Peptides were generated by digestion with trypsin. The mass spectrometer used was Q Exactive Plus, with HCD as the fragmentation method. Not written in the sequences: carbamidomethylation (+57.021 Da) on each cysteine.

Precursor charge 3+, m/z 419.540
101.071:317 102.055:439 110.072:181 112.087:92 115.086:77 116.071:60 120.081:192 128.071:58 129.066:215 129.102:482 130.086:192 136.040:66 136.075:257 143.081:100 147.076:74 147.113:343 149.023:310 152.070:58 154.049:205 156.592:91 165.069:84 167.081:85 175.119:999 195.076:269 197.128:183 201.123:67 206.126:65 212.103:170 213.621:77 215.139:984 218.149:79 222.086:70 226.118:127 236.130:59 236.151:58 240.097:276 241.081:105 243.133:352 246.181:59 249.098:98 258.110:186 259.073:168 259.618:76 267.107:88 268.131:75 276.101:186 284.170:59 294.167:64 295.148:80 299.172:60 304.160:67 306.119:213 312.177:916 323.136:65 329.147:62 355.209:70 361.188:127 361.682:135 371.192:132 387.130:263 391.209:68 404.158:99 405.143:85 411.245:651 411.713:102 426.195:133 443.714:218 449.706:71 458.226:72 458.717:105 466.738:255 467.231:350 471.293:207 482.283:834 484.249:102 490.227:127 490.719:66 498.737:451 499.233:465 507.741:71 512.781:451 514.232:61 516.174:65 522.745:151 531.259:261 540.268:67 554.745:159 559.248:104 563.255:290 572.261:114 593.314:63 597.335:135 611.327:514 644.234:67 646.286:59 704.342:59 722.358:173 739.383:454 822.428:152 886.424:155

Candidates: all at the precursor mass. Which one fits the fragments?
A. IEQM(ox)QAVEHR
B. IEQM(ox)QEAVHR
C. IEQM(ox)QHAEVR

B, i.e. IEQM(ox)QEAVHR.

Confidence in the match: 99%
Ion assignments:
101.071	immonium Q
102.055	immonium E
110.072	immonium H
112.087	immonium R-NH3
156.592	y2 2+
175.119	y1
206.126	y3 2+
215.139	a2
240.097	internal-EQ-H2O
243.133	b2
258.110	internal-EQ
276.101	internal-QM(ox)
294.167	y2-H2O
295.148	y2-NH3
312.177	y2
329.147	internal-QEA
361.188	y6-H2O 2+
361.682	y6-NH3 2+
371.192	b3
387.130	internal-EQM(ox)-H2O
404.158	internal-QM(ox)Q
405.143	internal-EQM(ox)
411.245	y3
411.713	y7-CH4SO 2+
443.714	y7 2+
482.283	y4
498.737	y8-H2O 2+
499.233	y8-NH3 2+
507.741	y8 2+
540.268	y9-CH4SO 2+
563.255	y9-H2O 2+
572.261	y9 2+
593.314	y5-H2O
611.327	y5
646.286	b5
722.358	y6-NH3
739.383	y6
886.424	y7